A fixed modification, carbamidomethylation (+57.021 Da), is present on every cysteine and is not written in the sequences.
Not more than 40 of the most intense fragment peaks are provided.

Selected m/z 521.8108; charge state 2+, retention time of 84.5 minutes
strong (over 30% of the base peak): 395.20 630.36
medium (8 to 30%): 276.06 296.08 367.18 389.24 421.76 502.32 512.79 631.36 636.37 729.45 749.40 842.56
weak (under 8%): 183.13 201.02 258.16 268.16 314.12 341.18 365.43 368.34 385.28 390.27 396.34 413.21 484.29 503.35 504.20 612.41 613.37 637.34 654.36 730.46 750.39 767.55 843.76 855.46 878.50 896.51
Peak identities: 276.06 [y2+] | 389.24 [y3+] | 502.32 [y4+] | 630.36 [y5+] | 729.45 [y6+] | 365.43 [y6++] | 842.56 [y7+] | 421.76 [y7++] | 201.02 [b2+] | 314.12 [b3+] | 413.21 [b4+] | 654.36 [b6+] | 767.55 [b7+] | 258.16 [y2-H2O+] | 484.29 [y4-H2O+] | 612.41 [y5-H2O+] | 613.37 [y5-NH3+] | 183.13 [b2-H2O+] | 296.08 [b3-H2O+] | 395.20 [b4-H2O+] | 636.37 [b6-H2O+] | 749.40 [b7-H2O+] | 878.50 [b8-H2O+] | 512.79 [prec-H2O++] | 390.27 [y3+ M+1] | 396.34 [b4-H2O+ M+1] | 503.35 [y4+ M+1] | 631.36 [y5+ M+1] | 730.46 [y6+ M+1] | 843.76 [y7+ M+1]
Call: EALVQLLEK
Match probability: 0.99
Molecular formula: C47H83N11O15
Calculated monoisotopic mass: 1041.6070 Da
Explained intensity: 88%
Backbone bonds with an ion: 6 of 8
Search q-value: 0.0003
Protein: Thioredoxin (HNR31_000484, A0A7V9Z462)
Position in protein: 94-102
Order not fixed by the main ion series: E1-A2, E8-K9

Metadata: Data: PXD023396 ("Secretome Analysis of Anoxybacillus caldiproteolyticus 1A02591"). Taxon: Thermaerobacillus caldiproteolyticus. The sample: strain: 1A02591; material: culture supernatant (secretome); medium: casein medium (0.3% casein, 0.2% yeast extract, artificial seawater, pH 7.5); time: 12 h growth at 55°C; extract: TCA/acetone precipitated proteins, trypsin digest; genome: JAEILW000000000. The enzyme used for digestion was trypsin. Instrument and fragmentation method: LTQ Orbitrap Elite, CID. Fragment m/z values are accurate only to about 0.5.